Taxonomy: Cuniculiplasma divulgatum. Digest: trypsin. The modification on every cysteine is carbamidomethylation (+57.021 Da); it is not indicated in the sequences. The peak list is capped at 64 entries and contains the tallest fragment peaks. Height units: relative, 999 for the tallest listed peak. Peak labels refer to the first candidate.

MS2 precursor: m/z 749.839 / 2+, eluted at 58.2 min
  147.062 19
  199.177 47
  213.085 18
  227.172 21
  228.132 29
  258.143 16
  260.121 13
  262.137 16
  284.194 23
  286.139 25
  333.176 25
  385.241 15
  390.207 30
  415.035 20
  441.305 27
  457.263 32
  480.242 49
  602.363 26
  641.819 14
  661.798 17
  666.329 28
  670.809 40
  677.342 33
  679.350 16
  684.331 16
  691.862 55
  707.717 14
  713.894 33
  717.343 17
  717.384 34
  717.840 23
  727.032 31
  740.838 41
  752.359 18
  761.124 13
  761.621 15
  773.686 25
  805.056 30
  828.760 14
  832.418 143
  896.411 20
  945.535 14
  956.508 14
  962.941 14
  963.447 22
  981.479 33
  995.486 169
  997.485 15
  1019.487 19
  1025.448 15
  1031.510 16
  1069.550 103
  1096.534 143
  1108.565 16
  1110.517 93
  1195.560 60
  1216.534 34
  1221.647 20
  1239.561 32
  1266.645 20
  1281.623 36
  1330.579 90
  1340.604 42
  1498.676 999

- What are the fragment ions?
  260.121 → b3
262.137 → y2
333.176 → y3
390.207 → y6 2+
480.242 → y4
661.798 → y11-H2O 2+
666.329 → y5
670.809 → y11 2+
740.838 → precursor-H2O 2+
963.447 → y8-H2O
981.479 → y8
1110.517 → y9
1239.561 → y10
1340.604 → y11
1498.676 → precursor

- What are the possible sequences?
  SATEEDSLWFADK (99%)

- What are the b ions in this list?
  b3.

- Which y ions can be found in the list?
  y2, y3, y4, y5, y6, y8, y9, y10 and y11.

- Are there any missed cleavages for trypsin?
  None were missed.